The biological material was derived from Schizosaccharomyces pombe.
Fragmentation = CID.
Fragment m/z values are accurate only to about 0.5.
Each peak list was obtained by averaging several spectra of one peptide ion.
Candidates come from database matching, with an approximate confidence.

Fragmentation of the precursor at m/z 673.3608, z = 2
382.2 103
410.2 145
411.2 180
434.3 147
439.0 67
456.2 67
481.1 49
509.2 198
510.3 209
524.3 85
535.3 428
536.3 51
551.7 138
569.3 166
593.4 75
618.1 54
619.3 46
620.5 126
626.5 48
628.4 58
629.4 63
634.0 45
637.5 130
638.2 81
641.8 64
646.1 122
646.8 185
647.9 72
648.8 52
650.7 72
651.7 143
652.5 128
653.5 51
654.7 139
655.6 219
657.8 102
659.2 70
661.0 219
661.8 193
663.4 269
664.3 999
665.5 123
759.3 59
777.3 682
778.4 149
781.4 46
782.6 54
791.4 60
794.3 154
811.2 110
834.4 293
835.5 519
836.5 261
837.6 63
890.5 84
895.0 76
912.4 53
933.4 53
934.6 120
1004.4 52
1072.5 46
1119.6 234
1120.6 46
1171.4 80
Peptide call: LIDNLLETC[+57.0215]VR
Match probability: 99%
Other contenders: -
Mods: carbamidomethylation on C9; Formula: C57H100N16O19S; Bond coverage: 7 of 10; Species: Schizosaccharomyces pombe
Peak identities:
m/z 434.3: y3
m/z 456.2: b4
m/z 535.3: y4
m/z 536.3: y4 iso1
m/z 569.3: b5
m/z 664.3: y5
m/z 759.3: y6-H2O
m/z 777.3: y6
m/z 778.4: y6 iso1
m/z 890.5: y7
m/z 912.4: b8
m/z 1072.5: b9
m/z 1119.6: y9
m/z 1120.6: y9 iso1